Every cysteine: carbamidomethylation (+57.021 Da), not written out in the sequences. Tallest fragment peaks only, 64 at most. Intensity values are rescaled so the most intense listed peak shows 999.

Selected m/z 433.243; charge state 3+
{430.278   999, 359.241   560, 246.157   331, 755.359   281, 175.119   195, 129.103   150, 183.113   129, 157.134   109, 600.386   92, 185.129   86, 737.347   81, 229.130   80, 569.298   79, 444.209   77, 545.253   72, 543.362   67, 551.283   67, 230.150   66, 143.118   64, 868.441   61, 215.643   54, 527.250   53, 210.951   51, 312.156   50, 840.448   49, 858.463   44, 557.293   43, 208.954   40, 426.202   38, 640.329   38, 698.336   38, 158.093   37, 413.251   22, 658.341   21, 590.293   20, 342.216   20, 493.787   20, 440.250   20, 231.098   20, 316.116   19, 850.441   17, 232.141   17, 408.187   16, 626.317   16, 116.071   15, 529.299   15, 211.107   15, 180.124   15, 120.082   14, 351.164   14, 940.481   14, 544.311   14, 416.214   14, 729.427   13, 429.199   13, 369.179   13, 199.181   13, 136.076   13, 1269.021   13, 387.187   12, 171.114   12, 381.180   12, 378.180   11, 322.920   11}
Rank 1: [Gln->pyro-Glu]-QVTKEEGLALAR [0.99]
Mods: cyclisation to pyroglutamate on the N-terminus
Chemical formula: C56H96N16O19
Monoisotopic mass: 1296.7038 Da
Share of listed intensity explained: 84%
From protein: GTP-binding protein Rit1 (RIT1, Q92963)
Protein positions: 143-154
Protein's organism: Homo sapiens
Stretches of unproven order: Q1-V2
Annotation:
  143.118 internal-GL-CO
  157.134 internal-LA-CO
  158.093 y1-NH3
  171.114 internal-GL
  175.119 y1
  180.124 y3++
  183.113 a2
  185.129 internal-LA
  211.107 b2
  215.643 y4++
  229.130 y2-NH3
  230.150 internal-TK
  246.157 y2
  312.156 b3
  316.116 internal-EEG
  342.216 y3-NH3
  359.241 y3
  369.179 b7-H2O++
  378.180 b7++
  387.187 internal-KEE
  413.251 y4-NH3
  429.199 internal-EEGL
  430.278 y4
  440.250 b4
  444.209 internal-KEEG
  493.787 y9++
  543.362 y5
  544.311 y10++
  551.283 b5-H2O
  569.298 b5
  600.386 y6
  698.336 b6
  729.427 y7
  737.347 b7-H2O
  755.359 b7
  840.448 a8
  858.463 y8
  868.441 b8

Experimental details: Species: Homo sapiens. Digested with trypsin. Fragmentation: HCD.